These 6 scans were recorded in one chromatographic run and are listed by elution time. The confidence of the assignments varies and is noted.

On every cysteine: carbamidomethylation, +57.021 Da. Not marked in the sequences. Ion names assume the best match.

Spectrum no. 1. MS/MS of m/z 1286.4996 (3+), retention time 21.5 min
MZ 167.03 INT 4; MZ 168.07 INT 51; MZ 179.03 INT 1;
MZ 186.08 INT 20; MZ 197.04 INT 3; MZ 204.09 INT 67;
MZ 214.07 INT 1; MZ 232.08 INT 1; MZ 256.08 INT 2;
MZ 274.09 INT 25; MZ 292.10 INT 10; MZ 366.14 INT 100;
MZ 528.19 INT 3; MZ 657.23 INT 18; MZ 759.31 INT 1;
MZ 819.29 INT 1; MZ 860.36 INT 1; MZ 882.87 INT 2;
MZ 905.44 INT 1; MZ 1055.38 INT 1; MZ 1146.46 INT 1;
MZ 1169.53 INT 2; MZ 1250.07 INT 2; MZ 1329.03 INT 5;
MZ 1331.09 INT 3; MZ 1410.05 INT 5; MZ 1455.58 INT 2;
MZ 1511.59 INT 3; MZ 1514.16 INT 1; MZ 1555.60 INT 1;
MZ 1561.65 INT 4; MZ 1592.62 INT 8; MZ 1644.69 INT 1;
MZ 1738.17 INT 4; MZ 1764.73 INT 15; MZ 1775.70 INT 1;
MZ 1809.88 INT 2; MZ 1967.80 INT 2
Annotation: nothing assigned
Putative peptide: unknown
Neutral mass: 3856.477 Da

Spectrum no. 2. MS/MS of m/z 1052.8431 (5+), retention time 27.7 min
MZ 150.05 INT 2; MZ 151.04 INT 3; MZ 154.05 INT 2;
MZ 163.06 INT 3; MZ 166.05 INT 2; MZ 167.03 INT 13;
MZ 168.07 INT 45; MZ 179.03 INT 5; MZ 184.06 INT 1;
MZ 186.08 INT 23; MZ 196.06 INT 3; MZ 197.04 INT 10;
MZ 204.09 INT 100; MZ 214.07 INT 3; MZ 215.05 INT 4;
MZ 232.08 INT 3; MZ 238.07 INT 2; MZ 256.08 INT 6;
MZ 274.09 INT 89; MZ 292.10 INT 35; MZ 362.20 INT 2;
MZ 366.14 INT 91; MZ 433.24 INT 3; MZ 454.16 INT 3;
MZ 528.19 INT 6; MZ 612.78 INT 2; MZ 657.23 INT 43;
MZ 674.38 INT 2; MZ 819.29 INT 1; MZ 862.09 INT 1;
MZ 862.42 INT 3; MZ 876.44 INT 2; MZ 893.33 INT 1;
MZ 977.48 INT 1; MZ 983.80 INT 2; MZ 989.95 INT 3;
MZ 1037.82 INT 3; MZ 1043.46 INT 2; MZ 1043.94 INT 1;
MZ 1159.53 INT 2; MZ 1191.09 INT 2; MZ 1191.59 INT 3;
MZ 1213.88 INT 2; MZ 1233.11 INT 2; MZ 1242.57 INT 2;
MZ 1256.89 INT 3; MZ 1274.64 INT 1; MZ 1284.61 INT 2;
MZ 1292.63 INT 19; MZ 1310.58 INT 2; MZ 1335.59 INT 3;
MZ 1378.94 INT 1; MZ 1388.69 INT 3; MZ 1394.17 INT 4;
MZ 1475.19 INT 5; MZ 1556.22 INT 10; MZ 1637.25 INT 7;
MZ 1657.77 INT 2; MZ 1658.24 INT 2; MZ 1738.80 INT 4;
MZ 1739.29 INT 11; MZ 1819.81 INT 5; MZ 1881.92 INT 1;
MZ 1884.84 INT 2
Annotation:
362.20: y3
433.24: y4
674.38: y6
876.44: y8
977.48: y9
1274.64: y12
1388.69: y14
1881.92: y18
168.07: oxonium HexNAc-2H2O
186.08: oxonium HexNAc-H2O
204.09: oxonium HexNAc
274.09: oxonium NeuAc-H2O
292.10: oxonium NeuAc
366.14: oxonium HexHexNAc
528.19: oxonium Hex2HexNAc
657.23: oxonium HexHexNAcNeuAc
862.09: Y1³⁺
983.80: Y3³⁺
1037.82: Y4³⁺
1191.09: Y0²⁺
1292.63: Y1²⁺
1394.17: Y2²⁺
1475.19: Y3²⁺
1556.22: Y4²⁺
1637.25: Y5²⁺
862.42: Y1³⁺ iso1
1191.59: Y0²⁺ iso1
Putative peptide: NNATVHEQVGGPSLTSDLQAQSK with an N-glycan of about 2879 Da, composition not settled (confidence 90%)
Neutral mass: 5259.179 Da

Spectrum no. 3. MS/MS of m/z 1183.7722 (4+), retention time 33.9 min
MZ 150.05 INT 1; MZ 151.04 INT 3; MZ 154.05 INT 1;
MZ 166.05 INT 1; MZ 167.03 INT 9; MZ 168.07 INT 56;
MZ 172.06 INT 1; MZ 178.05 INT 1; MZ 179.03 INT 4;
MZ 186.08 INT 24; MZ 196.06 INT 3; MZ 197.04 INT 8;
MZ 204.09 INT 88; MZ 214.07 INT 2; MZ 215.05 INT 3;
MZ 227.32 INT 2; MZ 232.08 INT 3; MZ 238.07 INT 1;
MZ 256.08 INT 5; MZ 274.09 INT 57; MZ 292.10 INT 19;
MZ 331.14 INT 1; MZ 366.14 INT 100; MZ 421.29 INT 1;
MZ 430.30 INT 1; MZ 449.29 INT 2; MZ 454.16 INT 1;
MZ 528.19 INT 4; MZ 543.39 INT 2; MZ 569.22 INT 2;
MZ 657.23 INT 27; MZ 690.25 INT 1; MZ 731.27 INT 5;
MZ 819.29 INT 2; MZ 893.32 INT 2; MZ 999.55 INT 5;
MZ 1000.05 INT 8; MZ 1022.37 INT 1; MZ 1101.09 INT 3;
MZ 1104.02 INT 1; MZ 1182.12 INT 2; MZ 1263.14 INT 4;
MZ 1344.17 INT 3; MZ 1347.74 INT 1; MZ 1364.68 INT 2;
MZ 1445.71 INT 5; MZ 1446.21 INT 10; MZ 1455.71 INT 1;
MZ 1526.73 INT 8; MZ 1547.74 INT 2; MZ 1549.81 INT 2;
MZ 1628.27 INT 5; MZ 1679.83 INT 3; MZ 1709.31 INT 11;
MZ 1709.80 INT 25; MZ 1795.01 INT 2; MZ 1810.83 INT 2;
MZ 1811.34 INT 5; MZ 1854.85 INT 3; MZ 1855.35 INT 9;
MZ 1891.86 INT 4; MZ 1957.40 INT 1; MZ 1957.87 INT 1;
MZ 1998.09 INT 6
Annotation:
430.30: y4
543.39: y5
449.29: b4
421.29: a4
168.07: oxonium HexNAc-2H2O
186.08: oxonium HexNAc-H2O
204.09: oxonium HexNAc
274.09: oxonium NeuAc-H2O
292.10: oxonium NeuAc
366.14: oxonium HexHexNAc
528.19: oxonium Hex2HexNAc
657.23: oxonium HexHexNAcNeuAc
999.55: Y1²⁺
1101.09: Y2²⁺
1182.12: Y3²⁺
1263.14: Y4²⁺
1344.17: Y5²⁺
1795.01: Y0
1998.09: Y1
1000.05: Y1²⁺ iso1
Putative peptide: VVLHPN[Glycan:HexNAc6Hex7NeuAc2]YSQVDIGLIK with an M+2 precursor (confidence 90%)
Modifications: an N-glycan of composition HexNAc6Hex7NeuAc2 on N6
Neutral mass: 4731.060 Da (M+2 peak)
Stretches of unproven order: V1-H4, P5-D11, G13-K16

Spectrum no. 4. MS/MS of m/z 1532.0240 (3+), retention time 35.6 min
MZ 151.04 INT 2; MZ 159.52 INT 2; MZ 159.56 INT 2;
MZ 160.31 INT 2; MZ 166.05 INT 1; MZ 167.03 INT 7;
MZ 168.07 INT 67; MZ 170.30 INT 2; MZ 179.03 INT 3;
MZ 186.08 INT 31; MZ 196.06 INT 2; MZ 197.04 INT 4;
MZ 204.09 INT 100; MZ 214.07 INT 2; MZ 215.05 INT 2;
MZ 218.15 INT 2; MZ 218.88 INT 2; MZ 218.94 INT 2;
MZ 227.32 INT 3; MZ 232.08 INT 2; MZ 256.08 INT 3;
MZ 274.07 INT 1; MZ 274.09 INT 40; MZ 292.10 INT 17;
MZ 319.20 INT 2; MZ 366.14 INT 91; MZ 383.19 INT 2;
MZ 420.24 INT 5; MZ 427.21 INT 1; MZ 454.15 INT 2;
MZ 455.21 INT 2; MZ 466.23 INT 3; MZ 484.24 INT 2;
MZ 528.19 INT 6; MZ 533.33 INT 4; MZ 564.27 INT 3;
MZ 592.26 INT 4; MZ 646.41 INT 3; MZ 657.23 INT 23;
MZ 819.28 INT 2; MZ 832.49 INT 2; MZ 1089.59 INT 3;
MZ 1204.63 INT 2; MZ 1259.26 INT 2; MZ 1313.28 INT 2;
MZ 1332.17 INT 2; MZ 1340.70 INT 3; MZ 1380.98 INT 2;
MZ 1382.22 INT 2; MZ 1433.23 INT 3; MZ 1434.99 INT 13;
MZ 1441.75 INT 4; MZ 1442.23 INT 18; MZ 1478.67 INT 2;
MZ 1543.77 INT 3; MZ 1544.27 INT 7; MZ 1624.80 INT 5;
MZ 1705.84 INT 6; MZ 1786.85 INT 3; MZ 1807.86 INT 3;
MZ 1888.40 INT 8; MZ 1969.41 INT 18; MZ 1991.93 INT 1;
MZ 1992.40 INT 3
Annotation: nothing assigned
Putative peptide: unidentified
Neutral mass: 4593.050 Da

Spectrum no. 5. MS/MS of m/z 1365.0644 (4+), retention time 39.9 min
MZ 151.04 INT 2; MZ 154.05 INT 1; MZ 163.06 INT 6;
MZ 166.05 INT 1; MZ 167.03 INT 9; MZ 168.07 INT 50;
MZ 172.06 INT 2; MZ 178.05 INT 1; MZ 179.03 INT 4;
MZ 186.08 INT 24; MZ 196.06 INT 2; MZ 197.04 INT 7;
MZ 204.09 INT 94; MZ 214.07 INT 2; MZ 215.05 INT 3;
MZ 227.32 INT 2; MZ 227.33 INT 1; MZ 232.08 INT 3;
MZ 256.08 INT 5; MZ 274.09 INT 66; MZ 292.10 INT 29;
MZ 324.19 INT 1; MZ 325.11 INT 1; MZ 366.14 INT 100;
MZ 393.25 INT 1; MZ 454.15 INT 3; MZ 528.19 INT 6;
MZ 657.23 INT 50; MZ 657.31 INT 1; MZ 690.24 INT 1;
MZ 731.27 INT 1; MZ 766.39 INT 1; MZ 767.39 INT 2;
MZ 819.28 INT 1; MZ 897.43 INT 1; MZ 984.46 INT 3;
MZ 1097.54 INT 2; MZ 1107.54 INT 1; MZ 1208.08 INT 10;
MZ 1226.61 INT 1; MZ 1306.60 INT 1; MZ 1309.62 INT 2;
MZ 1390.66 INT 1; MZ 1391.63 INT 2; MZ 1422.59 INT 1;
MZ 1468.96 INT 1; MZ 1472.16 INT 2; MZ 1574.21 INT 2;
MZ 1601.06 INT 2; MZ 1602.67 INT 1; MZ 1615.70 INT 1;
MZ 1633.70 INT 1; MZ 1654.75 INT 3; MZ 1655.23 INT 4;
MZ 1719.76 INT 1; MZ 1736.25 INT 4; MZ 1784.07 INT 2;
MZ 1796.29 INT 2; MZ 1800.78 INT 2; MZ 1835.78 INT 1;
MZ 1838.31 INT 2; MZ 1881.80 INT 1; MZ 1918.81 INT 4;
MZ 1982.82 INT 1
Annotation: nothing assigned
Putative peptide: unidentified
Neutral mass: 5456.228 Da

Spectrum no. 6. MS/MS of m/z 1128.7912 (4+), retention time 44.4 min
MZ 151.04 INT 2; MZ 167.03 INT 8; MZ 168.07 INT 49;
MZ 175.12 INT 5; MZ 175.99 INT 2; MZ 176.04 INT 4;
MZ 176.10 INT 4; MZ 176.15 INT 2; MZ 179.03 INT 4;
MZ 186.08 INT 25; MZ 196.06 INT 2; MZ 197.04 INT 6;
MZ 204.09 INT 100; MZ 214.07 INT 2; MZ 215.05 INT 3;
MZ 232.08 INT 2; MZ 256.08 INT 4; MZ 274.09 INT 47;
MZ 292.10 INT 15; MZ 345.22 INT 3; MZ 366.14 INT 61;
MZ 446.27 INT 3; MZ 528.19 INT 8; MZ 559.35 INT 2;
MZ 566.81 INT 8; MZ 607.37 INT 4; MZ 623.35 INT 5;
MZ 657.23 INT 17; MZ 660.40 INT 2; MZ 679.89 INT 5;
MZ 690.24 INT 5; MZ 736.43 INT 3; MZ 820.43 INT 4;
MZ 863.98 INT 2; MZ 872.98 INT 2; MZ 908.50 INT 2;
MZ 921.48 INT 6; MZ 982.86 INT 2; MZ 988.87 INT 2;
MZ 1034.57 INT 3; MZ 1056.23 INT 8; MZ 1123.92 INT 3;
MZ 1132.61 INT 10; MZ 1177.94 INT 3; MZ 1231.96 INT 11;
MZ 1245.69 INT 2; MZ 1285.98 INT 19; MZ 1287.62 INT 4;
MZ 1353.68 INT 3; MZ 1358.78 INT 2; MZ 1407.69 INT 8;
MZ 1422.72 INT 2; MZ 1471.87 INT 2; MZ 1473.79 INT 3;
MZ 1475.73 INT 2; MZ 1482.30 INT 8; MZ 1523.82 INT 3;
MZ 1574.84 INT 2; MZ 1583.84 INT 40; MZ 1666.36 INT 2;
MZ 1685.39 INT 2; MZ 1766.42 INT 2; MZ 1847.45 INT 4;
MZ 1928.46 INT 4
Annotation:
175.12: y1
345.22: y3
446.27: y4
559.35: y5
660.40: y6
820.43: y7
921.48: y8
1034.57: y9
607.37: b5
1132.61: b10
566.81: b10²⁺
1245.69: b11
623.35: b11²⁺
1358.78: b12
679.89: b12²⁺
1471.87: b13
736.43: b13²⁺
872.98: b16²⁺
908.50: b17²⁺
863.98: b16-H2O²⁺
168.07: oxonium HexNAc-2H2O
186.08: oxonium HexNAc-H2O
204.09: oxonium HexNAc
274.09: oxonium NeuAc-H2O
292.10: oxonium NeuAc
366.14: oxonium HexHexNAc
528.19: oxonium Hex2HexNAc
657.23: oxonium HexHexNAcNeuAc
1056.23: Y1³⁺
1123.92: Y2³⁺
1177.94: Y3³⁺
1231.96: Y4³⁺
1285.98: Y5³⁺
1482.30: Y0²⁺
1583.84: Y1²⁺
1685.39: Y2²⁺
1766.42: Y3²⁺
1847.45: Y4²⁺
1928.46: Y5²⁺
Putative peptide: LSLHRPALEDLLLGSEAN[Glycan:HexNAc3Hex4NeuAc1]LTCTLTGLR (confidence 90%)
Modifications: an N-glycan of composition HexNAc3Hex4NeuAc1 on N18
Neutral mass: 4511.136 Da
Stretches of unproven order: L1-R5, P6-D10, G14-E16, G25-L26

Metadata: Tissue samples come in paired C and N pieces from nine donors (G2–G10), possibly cancer and adjacent normal tissue. Plasma and RB samples were processed in triplicate with additional pretreatment variants (SMSC, RPR). Sample conditions: material: plasma. Peptides were generated by digestion with trypsin. Precursors were fragmented using HCD.